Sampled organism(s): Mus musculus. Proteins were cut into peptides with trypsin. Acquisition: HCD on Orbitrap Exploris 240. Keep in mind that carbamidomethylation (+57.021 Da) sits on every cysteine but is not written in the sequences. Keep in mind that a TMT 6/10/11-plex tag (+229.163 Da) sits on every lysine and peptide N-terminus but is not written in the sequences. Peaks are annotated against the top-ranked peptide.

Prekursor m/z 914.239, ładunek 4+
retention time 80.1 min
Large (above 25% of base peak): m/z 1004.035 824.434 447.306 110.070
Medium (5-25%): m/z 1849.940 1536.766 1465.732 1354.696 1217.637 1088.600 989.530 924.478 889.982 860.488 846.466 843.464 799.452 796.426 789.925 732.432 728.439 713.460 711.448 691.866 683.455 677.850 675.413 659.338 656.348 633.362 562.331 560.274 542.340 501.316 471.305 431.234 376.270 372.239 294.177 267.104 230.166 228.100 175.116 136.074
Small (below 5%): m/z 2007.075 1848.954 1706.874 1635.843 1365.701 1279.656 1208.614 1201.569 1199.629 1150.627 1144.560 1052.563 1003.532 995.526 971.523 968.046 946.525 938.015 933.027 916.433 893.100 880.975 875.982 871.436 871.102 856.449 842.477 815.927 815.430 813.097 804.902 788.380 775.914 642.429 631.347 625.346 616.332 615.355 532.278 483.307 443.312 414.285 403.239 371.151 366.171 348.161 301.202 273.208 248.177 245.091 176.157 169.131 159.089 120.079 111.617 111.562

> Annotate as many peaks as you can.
{"376.270": "y1", "447.306": "y2", "562.331": "y3", "675.413": "y4", "732.432": "y5", "860.488": "y6", "989.530": "y7", "1088.600": "y8", "1217.637": "y9", "1354.696": "y10", "677.850": "y10++", "775.914": "y12++", "824.434": "y13++", "301.202": "b1", "372.239": "b2", "471.305": "b3", "542.340": "b4", "799.452": "b6", "656.348": "b10++", "691.866": "b11++", "789.925": "b13++", "846.466": "b14++", "889.982": "b15++", "946.525": "b16++", "2007.075": "b17", "1004.035": "b17++", "1052.563": "b18++", "1150.627": "b20++", "813.097": "b21+++", "842.477": "y6-H2O", "843.464": "y6-NH3", "971.523": "y7-H2O", "1199.629": "y9-H2O", "815.430": "y13-H2O++", "815.927": "y13-NH3++", "1365.701": "b11-NH3", "880.975": "b15-H2O++", "938.015": "b16-NH3++", "995.526": "b17-NH3++", "273.208": "a1", "443.312": "a3", "267.104": "int HE", "294.177": "int PPV", "348.161": "int VHE-H2O", "366.171": "int VHE", "431.234": "int PPVH", "560.274": "int PPVHE", "625.346": "int PVLSID", "659.338": "int PPVHEV", "110.070": "imm H", "159.089": "imm W", "230.166": "whole tag"}

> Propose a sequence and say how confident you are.
AAVAWANQNRAPVLSIDPPVHEVEQGIDAK
How sure: 99%

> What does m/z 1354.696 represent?
The peak at m/z 1354.696 is the ion y10, which here means the last 10 residues (HEVEQGIDAK), charge 1+.

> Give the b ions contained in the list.
b1, b2, b3, b4, b6, b10, b11, b13, b14, b15, b16, b17, b18, b20 and b21.

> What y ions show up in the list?
y1, y2, y3, y4, y5, y6, y7, y8, y9, y10, y12 and y13.